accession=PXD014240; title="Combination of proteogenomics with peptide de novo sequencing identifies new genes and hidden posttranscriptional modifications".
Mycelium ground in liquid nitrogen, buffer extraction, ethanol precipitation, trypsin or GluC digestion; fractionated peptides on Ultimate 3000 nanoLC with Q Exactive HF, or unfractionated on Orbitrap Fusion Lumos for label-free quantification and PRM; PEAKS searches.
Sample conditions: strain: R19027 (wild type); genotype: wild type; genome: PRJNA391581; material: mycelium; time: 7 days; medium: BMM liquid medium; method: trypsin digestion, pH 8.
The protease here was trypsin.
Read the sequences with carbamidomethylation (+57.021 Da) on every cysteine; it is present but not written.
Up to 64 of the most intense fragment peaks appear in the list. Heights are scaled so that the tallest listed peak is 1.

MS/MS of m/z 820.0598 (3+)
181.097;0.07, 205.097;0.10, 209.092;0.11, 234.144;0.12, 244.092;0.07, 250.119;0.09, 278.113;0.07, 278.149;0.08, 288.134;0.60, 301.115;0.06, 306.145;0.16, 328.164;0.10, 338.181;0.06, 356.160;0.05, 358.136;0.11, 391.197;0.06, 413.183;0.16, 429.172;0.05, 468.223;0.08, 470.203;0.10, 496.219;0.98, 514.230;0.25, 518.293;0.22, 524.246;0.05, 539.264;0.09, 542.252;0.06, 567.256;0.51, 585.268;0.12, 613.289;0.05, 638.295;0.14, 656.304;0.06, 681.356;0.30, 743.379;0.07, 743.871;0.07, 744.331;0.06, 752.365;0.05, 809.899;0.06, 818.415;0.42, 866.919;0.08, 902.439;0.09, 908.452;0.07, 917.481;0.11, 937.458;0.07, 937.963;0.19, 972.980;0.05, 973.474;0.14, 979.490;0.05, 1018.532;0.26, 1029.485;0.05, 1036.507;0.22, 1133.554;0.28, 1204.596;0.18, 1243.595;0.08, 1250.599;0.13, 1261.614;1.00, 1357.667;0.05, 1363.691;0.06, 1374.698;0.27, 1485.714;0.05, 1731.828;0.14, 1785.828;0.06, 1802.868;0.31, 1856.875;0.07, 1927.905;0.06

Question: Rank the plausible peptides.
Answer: (pyro)-QPFGTAAANDQLGADTVHYGNLSK - 0.99

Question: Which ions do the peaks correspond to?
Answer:
| m/z | ion |
|---|---|
| 234.144 | y2 |
| 518.293 | y5 |
| 681.356 | y6 |
| 818.415 | y7 |
| 917.481 | y8 |
| 1018.532 | y9 |
| 1133.554 | y10 |
| 1204.596 | y11 |
| 1261.614 | y12 |
| 1374.698 | y13 |
| 1731.828 | y16 |
| 1802.868 | y17 |
| 937.458 | y18^2+ |
| 972.980 | y19^2+ |
| 209.092 | b2 |
| 356.160 | b3 |
| 413.183 | b4 |
| 514.230 | b5 |
| 585.268 | b6 |
| 656.304 | b7 |
| 1357.667 | y13-NH3 |
| 1785.828 | y17-NH3 |
| 1856.875 | y18-NH3 |
| 1927.905 | y19-NH3 |
| 496.219 | b5-H2O |
| 567.256 | b6-H2O |
| 638.295 | b7-H2O |
| 181.097 | a2 |
| 328.164 | a3 |
| 205.097 | internal-FG |
| 244.092 | internal-DQ |
| 288.134 | internal-FGT-H2O |
| 301.115 | internal-AND |
| 306.145 | internal-FGT |
| 358.136 | internal-NDQ |
| 429.172 | internal-ANDQ |
Likely co-fragmented peptide: NYIDVGAGVIDADYR [z=2] - b2 278.113, y2 338.181, b3 391.197, y4 524.246, y8 908.452, y9 979.490, y10 1036.507, y12 1250.599, y13 1363.691